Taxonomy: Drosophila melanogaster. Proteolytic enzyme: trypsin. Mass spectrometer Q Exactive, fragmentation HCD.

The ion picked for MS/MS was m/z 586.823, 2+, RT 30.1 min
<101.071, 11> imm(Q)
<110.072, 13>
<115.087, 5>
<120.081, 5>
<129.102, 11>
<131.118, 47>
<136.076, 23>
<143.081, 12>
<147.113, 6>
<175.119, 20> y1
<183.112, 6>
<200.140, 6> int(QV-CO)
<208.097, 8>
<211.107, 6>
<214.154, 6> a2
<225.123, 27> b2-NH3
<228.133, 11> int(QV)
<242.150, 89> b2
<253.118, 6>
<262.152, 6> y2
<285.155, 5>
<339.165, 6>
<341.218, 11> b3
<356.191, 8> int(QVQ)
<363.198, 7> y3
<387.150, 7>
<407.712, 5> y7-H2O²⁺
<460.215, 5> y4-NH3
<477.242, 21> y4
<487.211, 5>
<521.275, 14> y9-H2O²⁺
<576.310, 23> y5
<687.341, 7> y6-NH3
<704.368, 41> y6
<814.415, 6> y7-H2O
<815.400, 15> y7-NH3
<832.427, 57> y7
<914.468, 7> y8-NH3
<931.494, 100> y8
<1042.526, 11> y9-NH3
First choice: LQVQQVNTSR (prob. 0.99)
Mods: none
Intensity explained: 75%
Bond coverage: 8 of 9
Protein match: RNA exonuclease 4 (Dmel\CG6833, Q9VUC3)
Protein's organism: Drosophila melanogaster
Order not shown by the fragments: L1-Q2